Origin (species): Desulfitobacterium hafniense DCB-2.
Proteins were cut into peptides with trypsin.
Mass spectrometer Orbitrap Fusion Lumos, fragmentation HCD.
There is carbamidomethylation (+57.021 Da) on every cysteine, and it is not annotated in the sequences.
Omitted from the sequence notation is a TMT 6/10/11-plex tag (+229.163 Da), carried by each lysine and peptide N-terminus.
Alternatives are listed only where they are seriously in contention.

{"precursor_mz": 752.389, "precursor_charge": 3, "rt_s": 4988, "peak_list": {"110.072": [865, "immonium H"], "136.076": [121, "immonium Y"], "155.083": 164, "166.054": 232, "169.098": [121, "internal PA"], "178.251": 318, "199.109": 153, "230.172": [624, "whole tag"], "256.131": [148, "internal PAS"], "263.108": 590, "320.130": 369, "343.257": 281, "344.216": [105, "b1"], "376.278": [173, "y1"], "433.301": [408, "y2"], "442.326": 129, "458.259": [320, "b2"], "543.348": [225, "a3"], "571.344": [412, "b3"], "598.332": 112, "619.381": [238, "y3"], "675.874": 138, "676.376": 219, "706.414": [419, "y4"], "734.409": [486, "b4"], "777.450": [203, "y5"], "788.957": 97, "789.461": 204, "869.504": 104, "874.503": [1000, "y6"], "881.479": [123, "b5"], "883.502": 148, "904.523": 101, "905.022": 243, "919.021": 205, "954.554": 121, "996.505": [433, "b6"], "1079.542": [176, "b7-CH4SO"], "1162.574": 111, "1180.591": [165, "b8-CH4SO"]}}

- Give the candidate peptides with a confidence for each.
  NNIYFDM(+15.99)THPASWGK (very high)

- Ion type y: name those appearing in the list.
  y1, y2, y3, y4, y5 and y6.

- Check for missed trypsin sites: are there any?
  None.